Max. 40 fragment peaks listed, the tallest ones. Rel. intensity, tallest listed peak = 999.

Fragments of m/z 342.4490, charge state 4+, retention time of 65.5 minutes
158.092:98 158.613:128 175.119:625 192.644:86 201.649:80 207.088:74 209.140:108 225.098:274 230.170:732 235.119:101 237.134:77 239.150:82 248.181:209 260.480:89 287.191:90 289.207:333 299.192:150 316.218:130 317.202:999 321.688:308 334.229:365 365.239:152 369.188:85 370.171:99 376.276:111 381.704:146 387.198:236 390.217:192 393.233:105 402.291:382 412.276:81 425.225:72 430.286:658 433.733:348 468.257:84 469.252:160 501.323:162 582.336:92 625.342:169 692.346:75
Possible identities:
#1 [TMT6plex]-SIASHVRPDR, probability 0.99
Formula: C55[13C]4H100N19[15N]O17; Calculated mass: 1365.7680 Da; Species: Homo sapiens; Stretches of unproven order: V6-R7, P8-D9
Matched peaks:
y1	175.119
y3	387.198
y5++	321.688
y6++	390.217
y6+++	260.480
y7++	433.733
y8++	469.252
b1	317.202
b2	430.286
b3	501.323
y1-NH3	158.092
y3-H2O	369.188
y3-NH3	370.171
y5-NH3	625.342
y6-NH3++	381.704
b2-H2O	412.276
a1	289.207
a2	402.291
SH-H2O internal	207.088
HV-CO internal	209.140
SH internal	225.098
HV internal	237.134
HVR internal	393.233
VRPD internal	468.257
tag ion	230.170

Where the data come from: Sample from Homo sapiens. Sample details: material: lung tissue; clinical group: never-smoker lung adenocarcinoma without EGFR or ALK alteration; extract: tryptic peptides, high-pH reversed-phase fraction, global proteome; fraction: 2. The enzyme used for digestion was trypsin. Instrument: Q Exactive; fragmentation: HCD.